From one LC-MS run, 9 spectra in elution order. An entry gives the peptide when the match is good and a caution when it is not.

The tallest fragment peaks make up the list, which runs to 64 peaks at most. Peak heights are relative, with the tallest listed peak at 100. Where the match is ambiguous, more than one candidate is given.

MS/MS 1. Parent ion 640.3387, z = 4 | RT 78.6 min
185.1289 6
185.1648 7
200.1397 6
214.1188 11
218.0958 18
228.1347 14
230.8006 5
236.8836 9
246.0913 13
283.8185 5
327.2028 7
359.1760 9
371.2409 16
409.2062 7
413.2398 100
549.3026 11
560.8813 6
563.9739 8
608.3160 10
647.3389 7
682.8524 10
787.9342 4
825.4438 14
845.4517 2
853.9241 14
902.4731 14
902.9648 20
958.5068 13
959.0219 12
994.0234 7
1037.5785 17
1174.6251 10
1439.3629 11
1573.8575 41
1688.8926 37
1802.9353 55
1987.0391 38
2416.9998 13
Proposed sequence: NMINVALNN[+0.9840]GTLQHPVKGVHTGSR
Posterior probability: 65%
Competing matches: NMINVALN[+0.9840]NGTLQHPVKGVHTGSR [15%]
Neutral mass: 2557.326 Da
Fragment annotation for the first candidate: 185.1289 = int. AL, 200.1397 = int. IN-CO, 214.1188 = int. NV, 218.0958 = a2, 228.1347 = int. IN, 246.0913 = b2, 327.2028 = int. INV, 359.1760 = b3, 958.5068 = y18^2+, 994.0234 = y19^2+, 1037.5785 = y10, 1174.6251 = y11, 1573.8575 = y15, 1688.8926 = y16, 1802.9353 = y17, 1987.0391 = y19

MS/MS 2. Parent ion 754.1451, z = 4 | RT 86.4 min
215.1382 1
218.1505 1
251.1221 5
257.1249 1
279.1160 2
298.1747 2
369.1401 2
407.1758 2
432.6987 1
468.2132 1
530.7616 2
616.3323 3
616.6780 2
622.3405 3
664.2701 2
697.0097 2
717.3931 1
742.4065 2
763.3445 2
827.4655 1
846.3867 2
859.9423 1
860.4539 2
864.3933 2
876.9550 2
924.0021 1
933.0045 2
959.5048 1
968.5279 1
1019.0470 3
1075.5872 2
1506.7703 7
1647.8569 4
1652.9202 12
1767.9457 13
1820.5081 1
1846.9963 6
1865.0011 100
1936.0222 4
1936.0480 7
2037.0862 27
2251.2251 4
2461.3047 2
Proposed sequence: MFQQEVTITAPN[+0.9840]GLHTRPAAQFVKEAK
Posterior probability: 75%
Competing matches: MFQQEVTITAPNGLHTRPAAQ[+0.9840]FVKEAK [10%]
Neutral mass: 3012.551 Da
Fragment annotation for the first candidate: 215.1382 = int. TI, 218.1505 = y2, 251.1221 = a2, 257.1249 = int. QQ, 279.1160 = b2, 407.1758 = b3, 622.3405 = y17^3+, 664.2701 = b5, 717.3931 = y20^3+, 763.3445 = b6, 846.3867 = b7-H2O, 864.3933 = b7, 924.0021 = y17-H2O^2+, 933.0045 = y17^2+, 968.5279 = y18^2+, 1019.0470 = y19^2+, 1075.5872 = y20^2+, 1652.9202 = y15, 1767.9457 = y16, 1846.9963 = y17-H2O, 1865.0011 = y17, 1936.0480 = y18, 2037.0862 = y19, 2251.2251 = y21, 2461.3047 = y23-H2O

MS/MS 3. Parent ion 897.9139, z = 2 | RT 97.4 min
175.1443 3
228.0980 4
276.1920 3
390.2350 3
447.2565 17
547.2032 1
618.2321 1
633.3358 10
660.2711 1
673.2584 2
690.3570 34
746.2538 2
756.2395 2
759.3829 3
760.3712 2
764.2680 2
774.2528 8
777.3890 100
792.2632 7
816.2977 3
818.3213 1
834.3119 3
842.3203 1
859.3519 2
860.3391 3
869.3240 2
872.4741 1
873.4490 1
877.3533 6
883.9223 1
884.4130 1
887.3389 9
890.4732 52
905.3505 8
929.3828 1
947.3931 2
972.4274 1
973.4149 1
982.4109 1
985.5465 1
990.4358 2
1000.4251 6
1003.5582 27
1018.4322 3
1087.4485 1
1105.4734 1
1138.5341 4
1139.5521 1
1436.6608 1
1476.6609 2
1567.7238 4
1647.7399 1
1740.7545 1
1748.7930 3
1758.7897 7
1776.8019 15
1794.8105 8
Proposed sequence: unknown
Neutral mass: 1793.813 Da

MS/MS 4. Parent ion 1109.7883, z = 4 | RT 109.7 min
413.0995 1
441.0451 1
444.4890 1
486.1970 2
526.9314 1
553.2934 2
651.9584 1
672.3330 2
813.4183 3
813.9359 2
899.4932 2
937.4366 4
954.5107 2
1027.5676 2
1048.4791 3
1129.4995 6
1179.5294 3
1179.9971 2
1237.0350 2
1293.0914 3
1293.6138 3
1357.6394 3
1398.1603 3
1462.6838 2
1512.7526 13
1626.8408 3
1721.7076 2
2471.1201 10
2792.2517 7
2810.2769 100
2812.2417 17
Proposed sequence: AAMADVLKVQDQNQIPELNVYQC[+57.0215]GTYQMHSLSEAQDIAR at M+1
Posterior probability: 45%
Competing matches: AAMADVLKVQDQNQIPELN[+0.9840]VYQC[+57.0215]GTYQMHSLSEAQDIAR [10%]
Neutral mass: 4435.124 Da (M+1 peak)
Fragment annotation for the first candidate: 486.1970 = int. QDQN, 553.2934 = int. PELNV, 672.3330 = b7, 813.4183 = b15^2+, 899.4932 = b9, 937.4366 = y24^3+, 1027.5676 = b10, 1129.4995 = y19^2+, 1179.5294 = y30^3+, 1357.6394 = y12, 1512.7526 = b14, 2471.1201 = y21, 2792.2517 = y24-H2O, 2810.2769 = y24

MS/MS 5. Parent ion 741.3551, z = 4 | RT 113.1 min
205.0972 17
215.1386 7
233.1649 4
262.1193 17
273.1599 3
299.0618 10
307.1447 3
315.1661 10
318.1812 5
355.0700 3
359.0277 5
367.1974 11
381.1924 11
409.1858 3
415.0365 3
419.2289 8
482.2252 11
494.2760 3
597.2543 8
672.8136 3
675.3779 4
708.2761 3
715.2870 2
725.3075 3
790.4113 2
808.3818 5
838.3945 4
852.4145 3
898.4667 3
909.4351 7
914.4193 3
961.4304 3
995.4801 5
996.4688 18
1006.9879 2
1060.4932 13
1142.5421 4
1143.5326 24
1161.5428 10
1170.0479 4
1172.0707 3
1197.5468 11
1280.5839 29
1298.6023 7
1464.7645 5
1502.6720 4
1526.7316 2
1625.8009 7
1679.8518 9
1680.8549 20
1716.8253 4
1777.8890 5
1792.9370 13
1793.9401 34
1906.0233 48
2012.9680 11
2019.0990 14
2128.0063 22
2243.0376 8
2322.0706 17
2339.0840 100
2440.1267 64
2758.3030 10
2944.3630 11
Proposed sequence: GFGFITPDDGSKDVFVHFSAIQN[+0.9840]DGYK
Posterior probability: 98%
PTMs: deamidation on N23 | Monoisotopic mass: 2961.3821 Da | Intensity explained: 38% | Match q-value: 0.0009 | Neutral mass: 2961.391 Da
Fragment annotation: 205.0972 = b2, 262.1193 = b3, 318.1812 = int. GFI, 367.1974 = y3, 381.1924 = a4, 409.1858 = b4, 419.2289 = int. GFIT, 482.2252 = y4, 597.2543 = y5, 708.2761 = y6-NH3, 725.3075 = y6, 838.3945 = y7, 909.4351 = y8, 996.4688 = y9, 1006.9879 = y18^2+, 1143.5326 = y10, 1161.5428 = y21-H2O^2+, 1280.5839 = y11, 1298.6023 = b24^2+, 1526.7316 = y13, 1625.8009 = y14, 2012.9680 = y18, 2128.0063 = y19, 2243.0376 = y20, 2322.0706 = y21-H2O, 2758.3030 = y25

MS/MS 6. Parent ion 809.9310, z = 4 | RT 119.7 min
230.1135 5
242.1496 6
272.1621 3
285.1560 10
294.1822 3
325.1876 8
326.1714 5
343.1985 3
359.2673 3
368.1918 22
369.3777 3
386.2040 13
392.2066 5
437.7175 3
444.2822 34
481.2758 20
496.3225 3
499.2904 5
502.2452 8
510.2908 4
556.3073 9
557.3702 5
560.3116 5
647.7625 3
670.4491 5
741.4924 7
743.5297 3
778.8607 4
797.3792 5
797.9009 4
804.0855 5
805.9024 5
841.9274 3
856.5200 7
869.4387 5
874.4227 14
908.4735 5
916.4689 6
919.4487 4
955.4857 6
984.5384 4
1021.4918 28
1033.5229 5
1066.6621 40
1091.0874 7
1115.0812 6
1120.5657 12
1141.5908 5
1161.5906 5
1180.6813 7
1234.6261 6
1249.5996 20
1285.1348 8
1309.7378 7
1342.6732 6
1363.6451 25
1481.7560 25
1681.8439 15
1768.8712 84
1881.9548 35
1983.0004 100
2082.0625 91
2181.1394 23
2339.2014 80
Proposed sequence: [+43.0058]-LQTLGLTQGTVVTISAEGEDEQKAVEHLVK
Posterior probability: 80%
Neutral mass: 3235.695 Da
Fragment annotation: 230.1135 = int. QT, 242.1496 = y6^3+, 272.1621 = int. TLG, 285.1560 = b2, 325.1876 = int. QTL-H2O, 343.1985 = int. QTL, 359.2673 = y3, 368.1918 = b3-H2O, 386.2040 = b3, 481.2758 = b4-H2O, 496.3225 = y4, 499.2904 = b4, 556.3073 = b5, 797.3792 = y14-NH3^2+, 805.9024 = y14^2+, 1091.0874 = y20^2+, 1141.5908 = y21^2+, 1161.5906 = y22-NH3^2+, 1180.6813 = y10, 1481.7560 = y13, 1681.8439 = y15, 1768.8712 = y16, 1881.9548 = y17, 1983.0004 = y18, 2082.0625 = y19, 2181.1394 = y20, 2339.2014 = y22

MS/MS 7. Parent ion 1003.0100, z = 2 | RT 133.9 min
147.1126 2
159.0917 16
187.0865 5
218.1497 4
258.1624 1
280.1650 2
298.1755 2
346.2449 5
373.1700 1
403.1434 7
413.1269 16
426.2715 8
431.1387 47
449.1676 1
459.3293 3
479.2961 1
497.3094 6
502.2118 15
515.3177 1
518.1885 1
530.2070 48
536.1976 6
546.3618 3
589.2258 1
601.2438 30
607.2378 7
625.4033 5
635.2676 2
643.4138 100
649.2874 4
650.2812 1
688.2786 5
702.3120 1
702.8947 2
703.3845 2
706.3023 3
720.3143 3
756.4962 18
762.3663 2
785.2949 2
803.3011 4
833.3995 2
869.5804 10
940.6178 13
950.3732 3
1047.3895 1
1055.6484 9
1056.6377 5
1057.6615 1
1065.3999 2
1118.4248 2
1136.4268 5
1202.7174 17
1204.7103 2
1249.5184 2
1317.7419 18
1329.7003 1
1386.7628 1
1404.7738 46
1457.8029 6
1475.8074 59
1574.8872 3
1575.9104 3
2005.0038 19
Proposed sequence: C[+39.9949]TWVASDFDALIPSLKAK
Posterior probability: 70%
Neutral mass: 2004.005 Da
Fragment annotation: 147.1126 = y1, 159.0917 = imm. W, 218.1497 = y2, 280.1650 = int. IPS-H2O, 298.1755 = int. IPS, 346.2449 = y3, 373.1700 = int. VASD, 403.1434 = a3, 413.1269 = b3-H2O, 426.2715 = int. PSLK, 431.1387 = b3, 449.1676 = int. DFDA, 459.3293 = y4, 497.3094 = int. PSLKA, 502.2118 = a4, 530.2070 = b4, 546.3618 = y5, 601.2438 = b5, 625.4033 = y6-H2O, 643.4138 = y6, 688.2786 = b6, 702.8947 = y13^2+, 756.4962 = y7, 785.2949 = b7-H2O, 803.3011 = b7, 869.5804 = y8, 940.6178 = y9, 950.3732 = b8, 1047.3895 = b9-H2O, 1055.6484 = y10, 1065.3999 = b9, 1118.4248 = b10-H2O, 1136.4268 = b10, 1202.7174 = y11, 1249.5184 = b11, 1317.7419 = y12, 1386.7628 = y13-H2O, 1404.7738 = y13, 1457.8029 = y14-H2O, 1475.8074 = y14, 1574.8872 = y15, 2005.0038 = p

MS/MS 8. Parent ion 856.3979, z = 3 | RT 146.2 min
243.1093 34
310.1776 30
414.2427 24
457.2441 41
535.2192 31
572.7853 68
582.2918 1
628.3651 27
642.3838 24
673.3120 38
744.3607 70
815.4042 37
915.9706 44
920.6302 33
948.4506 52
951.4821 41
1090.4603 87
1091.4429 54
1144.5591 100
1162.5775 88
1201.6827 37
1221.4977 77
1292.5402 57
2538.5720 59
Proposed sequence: [+43.0058]-AAGYELGKDITLAMDC[+57.0215]AASEFYK
Posterior probability: 85%
PTMs: carbamylation on the N-terminus and carbamidomethylation on C16 | Monoisotopic mass: 2566.1720 Da | Intensity explained: 70% | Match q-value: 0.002 | Neutral mass: 2566.172 Da
Fragment annotation: 243.1093 = b3, 310.1776 = y2, 457.2441 = y3, 535.2192 = b5, 572.7853 = b11-H2O^2+, 673.3120 = y5, 744.3607 = y6, 815.4042 = y7, 948.4506 = b9, 1090.4603 = y9, 1144.5591 = b11-H2O, 1162.5775 = b11, 1221.4977 = y10, 1292.5402 = y11

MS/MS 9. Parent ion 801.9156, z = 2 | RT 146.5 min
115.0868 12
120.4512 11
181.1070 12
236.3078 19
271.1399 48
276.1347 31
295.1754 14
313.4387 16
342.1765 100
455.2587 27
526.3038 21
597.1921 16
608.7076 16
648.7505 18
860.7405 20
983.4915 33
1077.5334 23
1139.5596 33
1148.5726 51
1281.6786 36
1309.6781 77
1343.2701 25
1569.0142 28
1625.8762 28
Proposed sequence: [+43.0058]-VQALADAAREAGLQF
Posterior probability: 40%
Neutral mass: 1601.817 Da
Fragment annotation: 115.0868 = a1, 271.1399 = b2, 276.1347 = y2-H2O, 342.1765 = b3, 455.2587 = b4, 526.3038 = b5, 1077.5334 = y10, 1139.5596 = b11, 1148.5726 = y11, 1309.6781 = b13

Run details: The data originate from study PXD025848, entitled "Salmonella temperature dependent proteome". Origin (species): Salmonella enterica subsp. enterica serovar Typhimurium str. 14028S. The digesting enzyme was trypsin. MS instrument: Q Exactive.